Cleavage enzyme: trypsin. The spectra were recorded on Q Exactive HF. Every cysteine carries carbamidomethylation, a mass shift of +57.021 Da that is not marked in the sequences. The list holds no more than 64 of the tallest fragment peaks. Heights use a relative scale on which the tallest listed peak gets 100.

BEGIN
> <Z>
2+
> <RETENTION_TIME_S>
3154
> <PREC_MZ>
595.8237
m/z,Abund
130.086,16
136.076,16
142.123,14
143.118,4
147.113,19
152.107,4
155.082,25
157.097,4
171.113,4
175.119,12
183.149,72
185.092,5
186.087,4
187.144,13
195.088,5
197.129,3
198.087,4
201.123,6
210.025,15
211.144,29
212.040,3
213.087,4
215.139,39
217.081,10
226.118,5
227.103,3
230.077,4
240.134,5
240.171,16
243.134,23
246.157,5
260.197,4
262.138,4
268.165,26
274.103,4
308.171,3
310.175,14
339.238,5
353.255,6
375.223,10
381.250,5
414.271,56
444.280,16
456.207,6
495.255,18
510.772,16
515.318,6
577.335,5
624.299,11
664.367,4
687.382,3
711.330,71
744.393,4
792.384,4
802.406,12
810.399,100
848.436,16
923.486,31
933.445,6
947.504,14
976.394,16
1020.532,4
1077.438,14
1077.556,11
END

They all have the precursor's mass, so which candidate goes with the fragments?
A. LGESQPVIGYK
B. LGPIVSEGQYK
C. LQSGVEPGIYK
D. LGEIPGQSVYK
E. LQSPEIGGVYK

B fits best. b and y ions matched: 6 for A, 13 for B, 4 for C, 6 for D and 3 for E.

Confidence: 0.99
Annotation:
y1	147.113
y2	310.175
y4	495.255
y5	624.299
y6	711.330
y7	810.399
y8	923.486
y9	1020.532
y9++	510.772
y10	1077.556
b2	171.113
b3	268.165
b4	381.250
y1-NH3	130.086
y7-H2O	792.384
a2	143.118
a3	240.171
a4	353.255
internal GP	155.082
internal PI-CO	183.149
internal GQ	186.087
internal PI	211.144
internal SE	217.081
internal SEG	274.103
Y immonium	136.076